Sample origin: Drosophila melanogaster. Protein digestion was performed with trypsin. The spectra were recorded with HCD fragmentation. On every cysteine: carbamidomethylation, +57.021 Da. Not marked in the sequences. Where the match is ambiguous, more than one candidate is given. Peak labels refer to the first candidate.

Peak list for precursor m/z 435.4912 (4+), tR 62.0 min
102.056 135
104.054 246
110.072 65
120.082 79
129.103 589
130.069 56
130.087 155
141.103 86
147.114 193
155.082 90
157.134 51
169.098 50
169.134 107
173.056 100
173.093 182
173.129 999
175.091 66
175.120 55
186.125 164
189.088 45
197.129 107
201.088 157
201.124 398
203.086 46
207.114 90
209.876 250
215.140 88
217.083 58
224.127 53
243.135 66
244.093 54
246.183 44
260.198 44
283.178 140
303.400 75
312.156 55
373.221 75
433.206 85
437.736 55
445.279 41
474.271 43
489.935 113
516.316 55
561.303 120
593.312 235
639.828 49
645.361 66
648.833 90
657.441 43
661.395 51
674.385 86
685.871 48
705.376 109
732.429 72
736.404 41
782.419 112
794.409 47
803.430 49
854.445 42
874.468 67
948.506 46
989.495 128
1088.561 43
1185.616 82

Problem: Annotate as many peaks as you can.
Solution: 173.129 (a2), 129.103 (y1-H2O), 201.124 (b2), 593.312 (y11++), 147.114 (y1), 173.093 (int(AE-CO)), 186.125 (int(GK)), 201.088 (int(AE)), 130.087 (y1-NH3), 283.178 (int(PGK)), 102.056 (immonium E), 989.495 (y9), 561.303 (y5), 489.935 (y14+++), 169.134 (int(PV-CO)), 197.129 (int(PV)), 155.082 (int(PG)), 215.140 (int(EI-CO)), 141.103 (int(AP-CO)), 674.385 (y6), 433.206 (y4), 1185.616 (y11), 874.468 (y8), 645.361 (b13-NH3++), 243.135 (int(EI)), 437.736 (y8++), 312.156 (int(PVD)), 169.098 (int(AP)), 803.430 (y7), 685.871 (y13++), 474.271 (b14+++), 1088.561 (y10)

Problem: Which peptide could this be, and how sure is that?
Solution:
1. SLAPGKPVDAEIKNGDK 99%
Further peaks fit a co-eluting peptide: DGAISEASDAKLK (3+, m/z 435.56): 173.056 (b2), 244.093 (b3), 260.198 (y2), 661.395 (y6), 732.429 (y7), 948.506 (y9)